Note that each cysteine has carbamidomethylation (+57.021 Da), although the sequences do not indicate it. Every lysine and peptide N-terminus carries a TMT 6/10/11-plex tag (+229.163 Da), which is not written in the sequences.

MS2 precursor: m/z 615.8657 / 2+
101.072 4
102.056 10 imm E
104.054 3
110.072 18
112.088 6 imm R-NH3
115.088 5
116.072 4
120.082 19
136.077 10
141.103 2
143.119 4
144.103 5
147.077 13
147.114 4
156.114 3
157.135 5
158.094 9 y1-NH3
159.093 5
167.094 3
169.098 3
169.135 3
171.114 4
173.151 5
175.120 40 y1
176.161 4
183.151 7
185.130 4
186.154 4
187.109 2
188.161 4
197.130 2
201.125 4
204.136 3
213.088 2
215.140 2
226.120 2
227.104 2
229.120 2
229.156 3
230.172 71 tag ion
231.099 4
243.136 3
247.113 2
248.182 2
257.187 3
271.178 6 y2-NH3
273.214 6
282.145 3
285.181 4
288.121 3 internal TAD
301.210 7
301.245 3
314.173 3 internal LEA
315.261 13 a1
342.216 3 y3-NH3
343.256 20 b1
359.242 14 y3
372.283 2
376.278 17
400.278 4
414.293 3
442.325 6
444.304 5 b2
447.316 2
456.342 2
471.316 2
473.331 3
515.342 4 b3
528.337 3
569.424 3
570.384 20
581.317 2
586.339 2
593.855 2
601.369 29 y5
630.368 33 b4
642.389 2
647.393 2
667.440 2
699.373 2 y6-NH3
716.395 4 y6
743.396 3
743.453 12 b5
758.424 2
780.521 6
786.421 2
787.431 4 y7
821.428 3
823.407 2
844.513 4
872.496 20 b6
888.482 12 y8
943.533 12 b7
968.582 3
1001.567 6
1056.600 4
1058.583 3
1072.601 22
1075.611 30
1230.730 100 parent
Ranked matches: {"LTADLEALR": "99%"}
Mods: only the fixed ones
Chemical formula: C51[13C]4H96N13[15N]O17
Monoisotopic mass: 1229.7182 Da
Source protein: Outer membrane protein assembly factor BamA (bamA, Q0KA24)
Protein's organism: Cupriavidus necator
Precursor neutral mass: 1229.717 Da

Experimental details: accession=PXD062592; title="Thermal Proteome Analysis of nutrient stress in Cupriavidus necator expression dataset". The sample was obtained from Cupriavidus necator H16. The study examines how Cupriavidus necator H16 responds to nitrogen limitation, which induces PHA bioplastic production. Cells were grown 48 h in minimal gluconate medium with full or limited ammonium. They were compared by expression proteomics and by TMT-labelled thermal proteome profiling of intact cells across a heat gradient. The sample: strain: H16; material: cells. Enzymatic digestion was performed using trypsin. Note that the instrument was Q Exactive. Note that fragments of known charge are reported as if singly charged.